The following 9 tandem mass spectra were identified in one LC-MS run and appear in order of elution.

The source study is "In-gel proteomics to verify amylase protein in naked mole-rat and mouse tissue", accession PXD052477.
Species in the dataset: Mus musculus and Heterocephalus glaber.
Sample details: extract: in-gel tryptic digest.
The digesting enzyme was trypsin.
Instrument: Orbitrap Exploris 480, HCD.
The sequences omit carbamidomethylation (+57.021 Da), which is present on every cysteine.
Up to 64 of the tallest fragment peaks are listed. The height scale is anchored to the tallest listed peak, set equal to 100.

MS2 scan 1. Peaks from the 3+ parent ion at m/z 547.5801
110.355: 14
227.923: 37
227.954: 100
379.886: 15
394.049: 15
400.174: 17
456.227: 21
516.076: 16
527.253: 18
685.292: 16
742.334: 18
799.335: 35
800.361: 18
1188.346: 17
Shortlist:
#1 EASKEPAEGGGGDGSHR	90%
Interpreted peaks: 400.17 (y9(2+)), 456.23 (y4), 527.25 (b5-H2O), 685.29 (y7), 799.34 (y9)

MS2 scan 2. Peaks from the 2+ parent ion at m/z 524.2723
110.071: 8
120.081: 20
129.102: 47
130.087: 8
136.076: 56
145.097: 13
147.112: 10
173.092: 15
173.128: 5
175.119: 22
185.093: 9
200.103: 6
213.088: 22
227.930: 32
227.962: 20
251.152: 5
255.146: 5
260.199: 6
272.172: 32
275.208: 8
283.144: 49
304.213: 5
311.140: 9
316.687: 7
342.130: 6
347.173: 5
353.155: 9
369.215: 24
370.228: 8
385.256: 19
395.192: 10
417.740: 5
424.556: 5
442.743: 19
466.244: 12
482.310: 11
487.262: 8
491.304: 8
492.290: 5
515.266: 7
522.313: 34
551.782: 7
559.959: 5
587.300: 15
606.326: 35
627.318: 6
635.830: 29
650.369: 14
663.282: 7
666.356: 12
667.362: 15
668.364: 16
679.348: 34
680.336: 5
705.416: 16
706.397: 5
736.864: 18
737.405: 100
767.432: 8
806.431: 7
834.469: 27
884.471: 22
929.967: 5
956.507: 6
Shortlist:
#1 YFSQHLPR	99%
Interpreted peaks: 110.07 (imm. H), 120.08 (imm. F), 136.08 (imm. Y), 175.12 (y1), 251.15 (internal-HL), 255.15 (y2-NH3), 272.17 (y2), 283.14 (a2), 311.14 (b2), 353.16 (internal-SQH), 385.26 (y3), 442.74 (y7(2+)), 466.24 (internal-SQHL), 515.27 (p-H2O(2+)), 522.31 (y4), 650.37 (y5), 663.28 (b5), 737.41 (y6), 884.47 (y7)

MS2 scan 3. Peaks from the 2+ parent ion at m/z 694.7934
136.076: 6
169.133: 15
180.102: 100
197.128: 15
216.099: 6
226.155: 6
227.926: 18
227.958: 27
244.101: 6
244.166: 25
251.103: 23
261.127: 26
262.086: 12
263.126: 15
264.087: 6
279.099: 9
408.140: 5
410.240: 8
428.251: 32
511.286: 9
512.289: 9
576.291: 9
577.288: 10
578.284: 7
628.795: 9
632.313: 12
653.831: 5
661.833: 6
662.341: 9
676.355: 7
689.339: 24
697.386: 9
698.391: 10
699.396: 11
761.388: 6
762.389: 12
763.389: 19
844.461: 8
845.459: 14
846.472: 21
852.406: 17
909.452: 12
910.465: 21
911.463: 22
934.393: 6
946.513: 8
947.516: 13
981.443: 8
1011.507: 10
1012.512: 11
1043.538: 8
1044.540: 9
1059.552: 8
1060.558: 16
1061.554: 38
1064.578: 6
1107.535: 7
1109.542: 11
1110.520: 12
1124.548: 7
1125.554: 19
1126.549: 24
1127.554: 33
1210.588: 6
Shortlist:
#1 DYEEYGPSICR	90%
Interpreted peaks: 136.08 (imm. Y), 251.10 (a2), 279.10 (b2), 408.14 (b3), 632.31 (y5), 689.34 (y6), 852.41 (y7), 981.44 (y8)

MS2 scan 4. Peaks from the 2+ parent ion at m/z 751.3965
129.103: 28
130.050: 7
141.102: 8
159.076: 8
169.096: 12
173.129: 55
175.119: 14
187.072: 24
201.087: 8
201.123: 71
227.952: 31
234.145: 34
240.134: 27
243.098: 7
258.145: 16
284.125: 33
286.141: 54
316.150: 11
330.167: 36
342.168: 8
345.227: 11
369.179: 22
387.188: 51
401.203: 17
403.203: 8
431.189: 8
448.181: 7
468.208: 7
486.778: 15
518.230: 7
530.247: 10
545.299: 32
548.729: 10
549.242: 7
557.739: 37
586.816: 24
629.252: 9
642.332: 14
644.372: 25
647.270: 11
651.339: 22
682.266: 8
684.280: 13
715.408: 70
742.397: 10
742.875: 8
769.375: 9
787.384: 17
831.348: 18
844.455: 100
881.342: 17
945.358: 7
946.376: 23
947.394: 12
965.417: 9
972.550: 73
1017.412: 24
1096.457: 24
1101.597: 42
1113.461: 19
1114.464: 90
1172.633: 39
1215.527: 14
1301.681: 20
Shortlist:
#1 SLEAEKEAVAEAVR	99%
Interpreted peaks: 173.13 (a2), 175.12 (y1), 201.09 (internal-EA), 201.12 (b2), 240.13 (internal-EK-H2O), 258.15 (internal-EK), 330.17 (b3), 345.23 (y3), 369.18 (internal-EKE-H2O), 387.19 (internal-EKE), 401.20 (b4), 486.78 (y9(2+)), 530.25 (b5), 545.30 (y5), 586.82 (y11(2+)), 642.33 (y12-H2O(2+)), 644.37 (y6), 651.34 (y12(2+)), 715.41 (y7), 742.40 (p-H2O(2+)), 742.88 (p-NH3(2+)), 769.38 (b7-H2O), 787.38 (b7), 844.46 (y8), 972.55 (y9), 1101.60 (y10), 1172.63 (y11), 1301.68 (y12)

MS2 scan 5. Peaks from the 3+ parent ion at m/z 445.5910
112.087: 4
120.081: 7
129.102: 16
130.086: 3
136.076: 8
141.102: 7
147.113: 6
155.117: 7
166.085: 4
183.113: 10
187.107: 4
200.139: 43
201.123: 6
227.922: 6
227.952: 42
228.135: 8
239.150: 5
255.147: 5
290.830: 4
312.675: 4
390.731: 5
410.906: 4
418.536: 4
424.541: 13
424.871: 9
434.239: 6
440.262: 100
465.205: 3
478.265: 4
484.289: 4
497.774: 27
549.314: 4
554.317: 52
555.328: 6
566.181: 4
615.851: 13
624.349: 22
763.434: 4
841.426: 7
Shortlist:
#1 NILDVRPPASPR	90%
Interpreted peaks: 112.09 (imm. R-NH3), 200.14 (a2), 228.14 (b2), 255.15 (y2-NH3), 312.68 (y6(2+)), 390.73 (y7(2+)), 440.26 (y8(2+)), 484.29 (internal-LDVR), 497.77 (y9(2+)), 554.32 (y10(2+)), 624.35 (y6), 763.43 (y7-NH3)

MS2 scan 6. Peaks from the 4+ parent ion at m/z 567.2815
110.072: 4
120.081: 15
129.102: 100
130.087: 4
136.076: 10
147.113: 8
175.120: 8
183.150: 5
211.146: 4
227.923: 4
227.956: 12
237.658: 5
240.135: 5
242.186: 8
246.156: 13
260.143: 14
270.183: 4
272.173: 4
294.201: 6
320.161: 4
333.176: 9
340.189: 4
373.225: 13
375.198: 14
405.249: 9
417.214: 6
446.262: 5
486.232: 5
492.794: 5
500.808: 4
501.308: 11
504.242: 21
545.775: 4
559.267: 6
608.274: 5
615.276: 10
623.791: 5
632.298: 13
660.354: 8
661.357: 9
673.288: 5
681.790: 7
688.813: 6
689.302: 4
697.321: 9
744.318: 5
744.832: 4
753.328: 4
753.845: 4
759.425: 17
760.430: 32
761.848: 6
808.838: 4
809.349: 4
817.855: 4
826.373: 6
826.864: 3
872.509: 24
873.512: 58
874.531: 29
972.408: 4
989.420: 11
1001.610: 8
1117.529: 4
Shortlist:
#1 LKYPLEEFEKDNQQEEAR	99%
Interpreted peaks: 120.08 (imm. F), 136.08 (imm. Y), 175.12 (y1), 242.19 (b2), 246.16 (y2), 340.19 (internal-PLE), 375.20 (y3), 405.25 (b3), 486.23 (y4-H2O), 504.24 (y4), 559.27 (y9(2+)), 615.28 (y5-NH3), 623.79 (y10(2+)), 632.30 (y5), 688.81 (y11-NH3(2+)), 697.32 (y11(2+)), 753.33 (y12-NH3(2+)), 761.85 (y12(2+)), 817.86 (y13-NH3(2+)), 826.37 (y13(2+)), 972.41 (y8-NH3), 989.42 (y8), 1117.53 (y9)

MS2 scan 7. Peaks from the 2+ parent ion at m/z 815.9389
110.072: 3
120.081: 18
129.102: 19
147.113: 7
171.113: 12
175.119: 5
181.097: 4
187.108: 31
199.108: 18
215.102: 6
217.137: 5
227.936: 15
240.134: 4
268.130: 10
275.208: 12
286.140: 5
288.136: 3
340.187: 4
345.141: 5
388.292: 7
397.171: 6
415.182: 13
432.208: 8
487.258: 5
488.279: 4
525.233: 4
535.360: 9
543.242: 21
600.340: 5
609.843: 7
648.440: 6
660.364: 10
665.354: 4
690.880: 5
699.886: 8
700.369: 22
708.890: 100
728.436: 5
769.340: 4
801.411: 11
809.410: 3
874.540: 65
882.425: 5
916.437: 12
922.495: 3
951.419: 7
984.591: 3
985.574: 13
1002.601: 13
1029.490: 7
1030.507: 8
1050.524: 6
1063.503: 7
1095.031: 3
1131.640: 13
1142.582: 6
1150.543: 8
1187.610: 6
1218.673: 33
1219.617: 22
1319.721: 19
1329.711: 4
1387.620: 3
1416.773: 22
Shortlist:
#1 DVPTSEQPELFLKK	99%
Interpreted peaks: 120.08 (imm. F), 129.10 (y1-H2O), 147.11 (y1), 171.11 (internal-PT-CO), 181.10 (internal-PT-H2O), 187.11 (a2), 199.11 (internal-PT), 215.10 (b2), 268.13 (internal-PTS-H2O), 275.21 (y2), 286.14 (internal-PTS), 340.19 (internal-PEL), 345.14 (internal-SEQ), 388.29 (y3), 415.18 (internal-PTSE), 487.26 (internal-PELF), 535.36 (y4), 543.24 (internal-PTSEQ), 600.34 (internal-PELFL), 609.84 (y10(2+)), 648.44 (y5), 660.36 (y11(2+)), 699.89 (y12-H2O(2+)), 708.89 (y12(2+)), 728.44 (internal-PELFLK), 874.54 (y7), 984.59 (y8-H2O), 985.57 (y8-NH3), 1002.60 (y8), 1131.64 (y9), 1218.67 (y10), 1319.72 (y11), 1416.77 (y12)

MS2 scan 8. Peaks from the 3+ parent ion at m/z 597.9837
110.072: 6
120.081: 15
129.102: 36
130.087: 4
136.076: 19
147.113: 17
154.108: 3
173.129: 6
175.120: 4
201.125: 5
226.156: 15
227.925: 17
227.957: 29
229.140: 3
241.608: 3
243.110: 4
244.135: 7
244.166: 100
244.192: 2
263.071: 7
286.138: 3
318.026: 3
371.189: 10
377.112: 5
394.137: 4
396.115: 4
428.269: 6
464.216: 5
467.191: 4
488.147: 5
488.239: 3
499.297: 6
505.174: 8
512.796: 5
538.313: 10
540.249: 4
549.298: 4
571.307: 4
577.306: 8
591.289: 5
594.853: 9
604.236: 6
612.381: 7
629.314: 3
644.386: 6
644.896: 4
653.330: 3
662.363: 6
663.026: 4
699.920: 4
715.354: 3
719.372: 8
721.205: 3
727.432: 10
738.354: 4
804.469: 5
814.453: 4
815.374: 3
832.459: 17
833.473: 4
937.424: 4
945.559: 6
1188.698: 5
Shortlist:
#1 M(ox)DNQVLGYKDLAAIPK	99%
Interpreted peaks: 129.10 (y1-H2O), 130.09 (y1-NH3), 136.08 (imm. Y), 147.11 (y1), 226.16 (y2-H2O), 243.11 (internal-NQ), 244.17 (y2), 263.07 (b2), 377.11 (b3), 428.27 (y8(2+)), 464.22 (internal-GYKD), 488.15 (b4-NH3), 505.17 (b4), 538.31 (y10(2+)), 594.85 (y11(2+)), 604.24 (b5), 644.39 (y12(2+)), 653.33 (b6-CH4SO), 727.43 (y7), 937.42 (b8), 1188.70 (y11)

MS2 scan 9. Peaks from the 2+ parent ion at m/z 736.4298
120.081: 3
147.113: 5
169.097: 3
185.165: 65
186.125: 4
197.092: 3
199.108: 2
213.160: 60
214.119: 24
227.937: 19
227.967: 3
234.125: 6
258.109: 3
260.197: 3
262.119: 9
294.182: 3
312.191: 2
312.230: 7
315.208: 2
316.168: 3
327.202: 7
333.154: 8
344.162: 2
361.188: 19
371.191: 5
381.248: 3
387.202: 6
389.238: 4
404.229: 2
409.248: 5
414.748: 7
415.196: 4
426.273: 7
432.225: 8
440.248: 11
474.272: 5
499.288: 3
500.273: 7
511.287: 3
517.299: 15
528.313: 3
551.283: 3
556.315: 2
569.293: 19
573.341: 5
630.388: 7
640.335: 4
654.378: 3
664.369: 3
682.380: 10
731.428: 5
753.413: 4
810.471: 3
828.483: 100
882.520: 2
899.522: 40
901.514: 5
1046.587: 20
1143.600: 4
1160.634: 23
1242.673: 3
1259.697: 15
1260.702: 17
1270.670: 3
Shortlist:
#1 VIVNFAPTIQEIK	99%
Interpreted peaks: 120.08 (imm. F), 147.11 (y1), 169.10 (internal-AP), 185.17 (a2), 186.13 (internal-VN-CO), 199.11 (internal-PT), 213.16 (b2), 214.12 (internal-VN), 234.13 (internal-NF-CO), 258.11 (internal-QE), 260.20 (y2), 262.12 (internal-NF), 294.18 (internal-PTI-H2O), 312.19 (internal-PTI), 312.23 (b3), 316.17 (internal-FAP), 327.20 (internal-IVN), 333.15 (internal-NFA), 361.19 (internal-VNF), 371.19 (internal-IQE), 389.24 (y3), 409.25 (b4-NH3), 414.75 (y7(2+)), 426.27 (b4), 432.23 (internal-VNFA), 440.25 (internal-PTIQ), 474.27 (internal-IVNF), 499.29 (y4-H2O), 500.27 (y4-NH3), 517.30 (y4), 556.32 (b5-NH3), 569.29 (internal-PTIQE), 573.34 (b5), 630.39 (y5), 682.38 (internal-PTIQEI), 731.43 (y6), 810.47 (y7-H2O), 828.48 (y7), 899.52 (y8), 1046.59 (y9), 1143.60 (y10-NH3), 1160.63 (y10), 1242.67 (y11-NH3), 1259.70 (y11), 1260.70 (y11 M+1)